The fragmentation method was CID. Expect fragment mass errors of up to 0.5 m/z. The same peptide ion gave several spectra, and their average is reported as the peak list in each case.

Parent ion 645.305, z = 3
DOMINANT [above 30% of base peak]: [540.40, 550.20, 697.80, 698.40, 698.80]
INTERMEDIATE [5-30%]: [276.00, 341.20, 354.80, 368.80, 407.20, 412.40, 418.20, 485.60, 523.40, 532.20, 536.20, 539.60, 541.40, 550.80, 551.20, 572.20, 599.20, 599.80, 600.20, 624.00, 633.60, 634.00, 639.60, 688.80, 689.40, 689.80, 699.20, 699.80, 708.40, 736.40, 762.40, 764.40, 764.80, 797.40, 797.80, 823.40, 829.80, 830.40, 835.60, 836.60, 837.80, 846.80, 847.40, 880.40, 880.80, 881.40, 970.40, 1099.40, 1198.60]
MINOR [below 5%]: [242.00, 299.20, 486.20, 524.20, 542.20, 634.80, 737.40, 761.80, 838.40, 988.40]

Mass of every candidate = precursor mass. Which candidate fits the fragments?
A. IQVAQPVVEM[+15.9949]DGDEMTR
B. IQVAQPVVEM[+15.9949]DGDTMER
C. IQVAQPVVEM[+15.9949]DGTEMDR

Answer: A
A count of matched b and y ions gives 22 for A, 20 for B and 20 for C.

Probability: 99%
Peak annotations: 697.80 = y12^2+ | 540.40 = b5 | 550.20 = y9^2+ | 835.60 = b8 | 639.60 = parent-H2O^3+ | 541.40 = b5 isotope | 836.60 = b8 isotope | 599.80 = y10^2+ | 736.40 = b7 | 688.80 = y12-H2O^2+ | 633.60 = b12-H2O^2+ | 880.40 = b16^2+ | 523.40 = b5-NH3 | 823.40 = y7 | 407.20 = y3 | 412.40 = b4 or y7^2+ | 368.80 = b7^2+ | 708.40 = y6 | 764.40 = b14^2+ | 354.80 = y6^2+ | 1198.60 = y10 | 970.40 = y8 | 797.40 = y14^2+ | 1099.40 = y9 | 341.20 = b3 | 737.40 = b7 isotope